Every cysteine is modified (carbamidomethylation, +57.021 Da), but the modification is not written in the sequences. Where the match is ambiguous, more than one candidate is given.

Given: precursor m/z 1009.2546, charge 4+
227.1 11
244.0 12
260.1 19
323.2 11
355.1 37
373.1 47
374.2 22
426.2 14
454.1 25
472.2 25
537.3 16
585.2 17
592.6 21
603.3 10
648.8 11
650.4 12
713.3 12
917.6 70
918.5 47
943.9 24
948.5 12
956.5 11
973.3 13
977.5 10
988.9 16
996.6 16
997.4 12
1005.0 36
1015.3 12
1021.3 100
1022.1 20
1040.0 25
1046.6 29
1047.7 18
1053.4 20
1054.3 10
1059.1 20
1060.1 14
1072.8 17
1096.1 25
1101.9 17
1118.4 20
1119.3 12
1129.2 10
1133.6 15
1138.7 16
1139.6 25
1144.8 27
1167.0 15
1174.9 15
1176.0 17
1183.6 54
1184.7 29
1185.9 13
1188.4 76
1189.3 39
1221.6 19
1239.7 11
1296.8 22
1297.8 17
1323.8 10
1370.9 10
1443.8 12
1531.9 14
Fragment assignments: [(260.1, "y2 +LK"), (374.2, "y3 +N"), (537.3, "y4 +Y"), (650.4, "y5 +L"), (917.6, "y8 +PAV"), (1046.6, "y9 +E"), (1183.6, "y10 +H"), (592.6, "y10++"), (1296.8, "y11 +L"), (1443.8, "y12 +F"), (1118.4, "y19++"), (1174.9, "y20++ +I"), (1059.1, "y27+++"), (1101.9, "y28+++ +Q"), (373.1, "b3 +EDQ"), (472.2, "b4 +V"), (603.3, "b5 +M"), (973.3, "b8 +QQN"), (1188.4, "b20++"), (227.1, "b2-H2O"), (355.1, "b3-H2O"), (454.1, "b4-H2O"), (585.2, "b5-H2O"), (713.3, "b6-H2O"), (956.5, "y24+++ or b8-NH3"), (918.5, "y8 M+1"), (1047.7, "y9 M+1"), (1184.7, "y10 M+1"), (1297.8, "y11 M+1")]
Peptide call: EDQVMQQNPPKFDKIEDMAMLTFLHEPAVLYNLK as its M+1 isotope (probable, 85%) / something else (unlikely, 15%)
PTMs: none | Share of listed intensity explained: 52% | Backbone bonds with an ion: 18 of 33 | Species: Homo sapiens | Residues the ladder does not order: E1-Q3, P9-K14, E16-M20, L21-T22, P27-V29, L33-K34

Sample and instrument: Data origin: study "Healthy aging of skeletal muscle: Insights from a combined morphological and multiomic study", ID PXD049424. Taxonomy: Homo sapiens. Protein digestion was performed with trypsin. Spectra were acquired by HCD fragmentation; the instrument was Orbitrap Fusion Lumos. Fragments were measured at unit resolution, so match them within 0.5 m/z.